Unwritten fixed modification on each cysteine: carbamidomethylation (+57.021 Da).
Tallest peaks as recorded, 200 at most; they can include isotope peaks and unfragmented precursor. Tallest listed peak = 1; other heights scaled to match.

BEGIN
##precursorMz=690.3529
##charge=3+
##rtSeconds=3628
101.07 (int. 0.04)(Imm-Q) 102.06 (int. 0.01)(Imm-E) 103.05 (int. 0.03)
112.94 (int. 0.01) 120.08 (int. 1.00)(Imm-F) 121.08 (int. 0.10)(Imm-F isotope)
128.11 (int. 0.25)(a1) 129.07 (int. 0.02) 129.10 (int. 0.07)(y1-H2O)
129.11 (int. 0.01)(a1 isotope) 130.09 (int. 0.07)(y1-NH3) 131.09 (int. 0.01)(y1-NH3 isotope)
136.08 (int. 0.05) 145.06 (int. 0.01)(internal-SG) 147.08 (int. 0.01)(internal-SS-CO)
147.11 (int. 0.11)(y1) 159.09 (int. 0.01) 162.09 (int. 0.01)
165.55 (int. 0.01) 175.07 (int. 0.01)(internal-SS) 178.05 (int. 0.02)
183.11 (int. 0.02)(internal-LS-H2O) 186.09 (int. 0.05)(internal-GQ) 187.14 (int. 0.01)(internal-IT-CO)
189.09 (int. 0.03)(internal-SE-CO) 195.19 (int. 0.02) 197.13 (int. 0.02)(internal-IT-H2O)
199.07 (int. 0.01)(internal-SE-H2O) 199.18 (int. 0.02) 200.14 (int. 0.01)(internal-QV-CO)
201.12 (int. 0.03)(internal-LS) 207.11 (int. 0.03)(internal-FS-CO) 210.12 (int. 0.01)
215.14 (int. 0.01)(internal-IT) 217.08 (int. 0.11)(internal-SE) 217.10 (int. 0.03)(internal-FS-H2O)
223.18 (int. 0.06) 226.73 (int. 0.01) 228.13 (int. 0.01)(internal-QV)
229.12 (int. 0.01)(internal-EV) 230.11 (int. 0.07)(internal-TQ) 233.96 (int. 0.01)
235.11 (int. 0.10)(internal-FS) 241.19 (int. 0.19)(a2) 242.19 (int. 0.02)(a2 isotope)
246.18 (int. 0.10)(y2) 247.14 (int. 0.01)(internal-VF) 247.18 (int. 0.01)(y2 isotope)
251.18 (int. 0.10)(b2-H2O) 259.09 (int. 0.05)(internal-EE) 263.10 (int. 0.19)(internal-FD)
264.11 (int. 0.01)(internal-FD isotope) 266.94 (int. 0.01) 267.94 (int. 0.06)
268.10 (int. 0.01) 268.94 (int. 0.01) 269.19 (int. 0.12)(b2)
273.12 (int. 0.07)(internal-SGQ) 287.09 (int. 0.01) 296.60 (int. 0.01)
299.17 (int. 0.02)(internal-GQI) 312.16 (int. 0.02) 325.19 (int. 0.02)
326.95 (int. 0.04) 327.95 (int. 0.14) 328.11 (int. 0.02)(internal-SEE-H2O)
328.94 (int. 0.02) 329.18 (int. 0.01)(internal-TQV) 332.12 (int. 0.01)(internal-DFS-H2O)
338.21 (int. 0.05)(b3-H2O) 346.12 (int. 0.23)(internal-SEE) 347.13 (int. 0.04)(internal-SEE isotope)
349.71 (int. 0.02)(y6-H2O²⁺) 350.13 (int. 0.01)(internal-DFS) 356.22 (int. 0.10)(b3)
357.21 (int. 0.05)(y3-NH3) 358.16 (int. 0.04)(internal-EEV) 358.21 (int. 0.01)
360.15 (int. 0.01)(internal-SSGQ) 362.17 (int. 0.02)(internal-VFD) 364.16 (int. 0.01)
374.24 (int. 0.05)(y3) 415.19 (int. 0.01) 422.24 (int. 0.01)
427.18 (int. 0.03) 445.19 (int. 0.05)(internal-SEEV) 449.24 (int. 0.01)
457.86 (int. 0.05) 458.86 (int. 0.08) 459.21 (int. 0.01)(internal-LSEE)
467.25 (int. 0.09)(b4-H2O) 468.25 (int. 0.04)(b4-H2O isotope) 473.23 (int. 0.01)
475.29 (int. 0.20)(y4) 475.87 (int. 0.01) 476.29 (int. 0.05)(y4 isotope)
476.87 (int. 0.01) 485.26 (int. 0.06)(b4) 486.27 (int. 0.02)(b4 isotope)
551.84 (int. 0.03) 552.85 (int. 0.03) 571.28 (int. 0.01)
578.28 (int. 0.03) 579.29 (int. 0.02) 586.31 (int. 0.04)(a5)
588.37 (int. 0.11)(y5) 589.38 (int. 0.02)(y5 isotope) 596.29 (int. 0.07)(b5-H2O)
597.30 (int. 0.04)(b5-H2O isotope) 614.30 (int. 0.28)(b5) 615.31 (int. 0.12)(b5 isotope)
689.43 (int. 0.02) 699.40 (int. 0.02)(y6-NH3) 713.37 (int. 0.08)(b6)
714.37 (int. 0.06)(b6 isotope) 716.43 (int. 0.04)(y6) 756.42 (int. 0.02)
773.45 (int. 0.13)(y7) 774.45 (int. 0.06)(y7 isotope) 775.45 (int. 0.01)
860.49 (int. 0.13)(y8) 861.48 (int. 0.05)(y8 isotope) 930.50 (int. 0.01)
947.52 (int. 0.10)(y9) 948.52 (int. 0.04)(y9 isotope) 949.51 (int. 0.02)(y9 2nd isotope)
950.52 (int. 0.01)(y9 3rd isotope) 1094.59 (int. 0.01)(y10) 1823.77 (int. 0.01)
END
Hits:
1. [+42.0106]-LLSEEVFDFSSGQITQVK	99%
Modified residues: acetylation on the N-terminus; Elemental formula: C93H145N21O32; Monoisotopic mass: 2068.0365 Da; Error: +0.2 ppm; Share of listed intensity explained: 84%; Species: Homo sapiens

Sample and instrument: Sample from Homo sapiens. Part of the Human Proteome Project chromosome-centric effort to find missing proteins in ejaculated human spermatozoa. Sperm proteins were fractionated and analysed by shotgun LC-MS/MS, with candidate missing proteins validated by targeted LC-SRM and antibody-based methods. Protein cleavage by trypsin. Dissociation method: HCD.